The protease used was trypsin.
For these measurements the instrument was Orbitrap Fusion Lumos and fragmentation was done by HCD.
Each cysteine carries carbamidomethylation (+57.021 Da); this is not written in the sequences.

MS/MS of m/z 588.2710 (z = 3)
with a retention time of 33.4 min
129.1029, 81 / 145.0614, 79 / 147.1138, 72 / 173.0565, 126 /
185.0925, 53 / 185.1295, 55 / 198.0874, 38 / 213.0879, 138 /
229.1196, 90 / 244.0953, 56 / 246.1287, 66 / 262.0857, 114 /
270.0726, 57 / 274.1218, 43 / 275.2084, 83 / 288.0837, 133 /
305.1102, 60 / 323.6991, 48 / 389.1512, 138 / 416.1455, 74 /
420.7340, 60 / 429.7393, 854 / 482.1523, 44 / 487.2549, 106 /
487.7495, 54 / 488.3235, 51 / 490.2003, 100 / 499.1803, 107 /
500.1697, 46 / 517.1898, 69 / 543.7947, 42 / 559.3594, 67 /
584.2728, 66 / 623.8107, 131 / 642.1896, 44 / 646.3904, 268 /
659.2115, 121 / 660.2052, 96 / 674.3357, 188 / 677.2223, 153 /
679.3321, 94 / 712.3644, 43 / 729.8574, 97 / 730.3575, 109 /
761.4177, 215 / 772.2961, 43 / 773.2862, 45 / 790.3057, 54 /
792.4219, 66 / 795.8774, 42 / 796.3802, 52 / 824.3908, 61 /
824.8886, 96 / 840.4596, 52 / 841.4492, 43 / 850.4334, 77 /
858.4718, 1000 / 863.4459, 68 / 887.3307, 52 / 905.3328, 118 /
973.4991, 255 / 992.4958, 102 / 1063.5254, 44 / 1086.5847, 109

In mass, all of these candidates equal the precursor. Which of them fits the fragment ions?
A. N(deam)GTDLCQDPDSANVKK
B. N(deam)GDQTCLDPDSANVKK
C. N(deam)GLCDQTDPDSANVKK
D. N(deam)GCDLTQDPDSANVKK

Candidate B. The matched b and y ions number 16 for A, 24 for B, 16 for C and 16 for D.

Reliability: almost certain
Annotated peaks: 129.10 (y(1)-H2O) | 145.06 (a(2)) | 147.11 (y(1)) | 173.06 (b(2)) | 185.09 (int(DP-CO)) | 213.09 (int(DP)) | 229.12 (int(LD)) | 244.10 (int(DQ)) | 246.13 (int(CL-CO)) | 262.09 (int(TC)) | 270.07 (b(3)-H2O) | 274.12 (int(CL)) | 275.21 (y(2)) | 288.08 (b(3)) | 323.70 (y(6)++) | 389.15 (int(CLD)) | 416.15 (b(4)) | 420.73 (y(8)-H2O++) | 429.74 (y(8)++) | 487.25 (y(9)++) | 488.32 (y(4)) | 490.20 (int(TCLD)) | 499.18 (b(5)-H2O) | 500.17 (b(5)-NH3) | 517.19 (b(5)) | 543.79 (y(10)++) | 559.36 (y(5)) | 584.27 (int(PDSANV)) | 623.81 (y(11)++) | 646.39 (y(6)) | 659.21 (b(6)-H2O) | 674.34 (y(12)++) | 677.22 (b(6)) | 729.86 (y(13)-NH3++) | 730.36 (y(13)-NH3++ isotope) | 761.42 (y(7)) | 772.30 (b(7)-H2O) | 773.29 (b(7)-NH3) | 790.31 (b(7)) | 795.88 (y(14)++) | 796.38 (y(14)++ isotope) | 824.39 (y(15)++) | 824.89 (y(15)++ isotope) | 840.46 (y(8)-H2O) | 841.45 (y(8)-NH3) | 858.47 (y(8)) | 887.33 (b(8)-H2O) | 905.33 (b(8)) | 973.50 (y(9)) | 1086.58 (y(10))